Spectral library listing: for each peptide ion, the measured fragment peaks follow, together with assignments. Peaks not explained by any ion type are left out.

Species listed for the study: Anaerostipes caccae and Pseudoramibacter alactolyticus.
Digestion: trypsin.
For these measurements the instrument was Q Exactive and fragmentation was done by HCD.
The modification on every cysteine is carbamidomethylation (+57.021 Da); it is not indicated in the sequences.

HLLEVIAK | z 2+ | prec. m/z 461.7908
72.08 57 imm. V
84.04 6 imm. E-H2O
84.08 35 imm. K-NH3
86.10 98 imm. L/I
102.06 6 imm. E
110.07 100 imm. H
129.10 43 y_1-H2O
130.09 23 y_1-NH3
147.11 45 y_1
157.13 6 int IA-CO
185.13 4 int IA
200.14 10 y_2-H2O
215.14 10 int LE-CO
218.15 37 y_2
223.16 43 a_2
227.18 5 int LL
243.13 9 int LE
251.15 43 b_2
331.23 6 y_3
342.20 11 int LEV
346.22 9 b_3-H2O
356.22 10 int LLE
364.23 5 b_3
430.30 4 y_4
455.29 7 int LLEV
493.28 19 b_4
559.35 4 y_5
592.35 41 b_5
672.43 20 y_6
705.43 12 b_6
785.50 9 y_7
Confidence in the match: very high

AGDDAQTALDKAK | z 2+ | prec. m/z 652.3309
101.07 19 a_2
129.07 36 b_2
129.10 55 y_1-H2O
130.09 15 y_1-NH3
147.11 29 y_1
159.08 9 int DA-CO
172.11 8 int AQ-CO
187.07 8 int DA
200.10 6 int AQ
218.15 35 y_2
231.06 7 int DD
244.09 35 b_3
244.13 18 int DK
288.08 33 int GDD
302.10 7 int DDA
315.13 10 int DAQ
341.11 20 b_4-H2O
346.24 38 y_3
357.21 7 int LDK
359.12 63 b_4
401.20 6 int TALD
402.16 9 a_5
412.15 10 b_5-H2O
428.25 7 int ALDK
430.16 26 b_5
461.27 30 y_4
530.79 25 y_10++
558.21 9 b_6
588.30 15 y_11++
616.81 19 y_12++
641.25 6 b_7-H2O
643.32 18 parent-H2O++
645.39 42 y_6
712.29 7 b_8-H2O
746.44 100 y_7
857.47 36 y_8-NH3
874.50 42 y_8
945.54 30 y_9
Confidence in the match: very high

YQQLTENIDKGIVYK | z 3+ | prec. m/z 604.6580
129.10 20 y_1-H2O
130.09 10 y_1-NH3
136.08 100 imm. Y
143.12 4 int GI-CO
147.11 18 y_1
171.11 3 int GI
197.13 9 int LT-H2O
214.15 9 int QL-CO
215.14 3 int LT
231.10 4 int TE
242.15 5 int QL
275.10 10 b_2-NH3
292.13 26 b_2
310.18 27 y_2
345.14 4 int TEN
409.25 8 y_3
420.19 5 b_3
525.31 8 y_9++
579.35 12 y_5
589.83 5 y_10++
640.35 17 y_11++
696.89 13 y_12++
707.45 10 y_6
751.92 14 y_13-H2O++
752.41 24 y_13-NH3++
760.92 10 y_13++
815.94 4 y_14-H2O++
816.43 9 y_14-NH3++
822.47 14 y_7
935.55 7 y_8
1032.57 4 y_9-NH3
1049.60 6 y_9
1178.64 10 y_10
1279.69 13 y_11
Confidence in the match: very high